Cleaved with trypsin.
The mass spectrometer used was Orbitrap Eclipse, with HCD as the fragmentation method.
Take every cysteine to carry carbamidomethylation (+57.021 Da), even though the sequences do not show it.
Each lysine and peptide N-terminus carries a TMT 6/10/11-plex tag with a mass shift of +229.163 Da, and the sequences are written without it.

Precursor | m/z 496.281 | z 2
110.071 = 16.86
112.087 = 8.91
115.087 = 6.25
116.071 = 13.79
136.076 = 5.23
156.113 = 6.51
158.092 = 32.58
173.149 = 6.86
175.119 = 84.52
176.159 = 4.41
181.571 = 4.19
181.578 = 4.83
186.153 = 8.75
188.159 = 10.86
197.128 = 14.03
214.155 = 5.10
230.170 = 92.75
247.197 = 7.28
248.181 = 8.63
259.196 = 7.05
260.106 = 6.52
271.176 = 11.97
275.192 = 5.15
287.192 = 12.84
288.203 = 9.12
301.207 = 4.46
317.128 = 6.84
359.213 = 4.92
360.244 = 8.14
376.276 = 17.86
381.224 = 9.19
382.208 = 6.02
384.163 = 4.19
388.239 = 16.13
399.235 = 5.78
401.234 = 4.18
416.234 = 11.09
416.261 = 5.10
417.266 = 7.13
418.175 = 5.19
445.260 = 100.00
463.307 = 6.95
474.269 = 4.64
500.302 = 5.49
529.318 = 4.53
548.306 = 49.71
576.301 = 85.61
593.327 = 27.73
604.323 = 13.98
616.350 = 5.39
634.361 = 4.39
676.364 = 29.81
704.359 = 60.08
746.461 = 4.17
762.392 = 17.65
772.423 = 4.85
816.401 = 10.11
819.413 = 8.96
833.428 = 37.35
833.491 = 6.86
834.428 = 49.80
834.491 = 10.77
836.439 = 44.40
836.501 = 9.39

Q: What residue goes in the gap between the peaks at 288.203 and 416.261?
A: A residue mass of 128.059, that of glutamine (Q), matches the observed gap of 128.058.

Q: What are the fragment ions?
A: 175.119 is y1 +R | 288.203 is y2 +I | 416.261 is y3 +Q | 604.323 is y5 +GM | 287.192 is b1 +G | 388.239 is b2 +T | 445.260 is b3 +G | 576.301 is b4 +M | 704.359 is b5 +Q | 158.092 is y1-NH3 | 271.176 is y2-NH3 | 399.235 is y3-NH3 | 259.196 is a1 | 360.244 is a2 | 417.266 is a3 | 548.306 is a4 | 676.364 is a5 | 260.106 is int(MQ) | 317.128 is int(GMQ) | 418.175 is int(TGMQ) | 112.087 is immonium R-NH3 | 230.170 is cleaved tag

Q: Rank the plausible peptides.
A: GTGMQIR - very strong, 99%

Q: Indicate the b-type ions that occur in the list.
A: b1, b2, b3, b4 and b5.

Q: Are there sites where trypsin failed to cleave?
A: No site was missed.

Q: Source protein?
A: DnaJ homolog subfamily A member 1 (Dnaja1, P63037), residues 155 to 161.

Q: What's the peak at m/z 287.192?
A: For m/z 287.192, the assignment is b1: the first residue (G), charge 1+.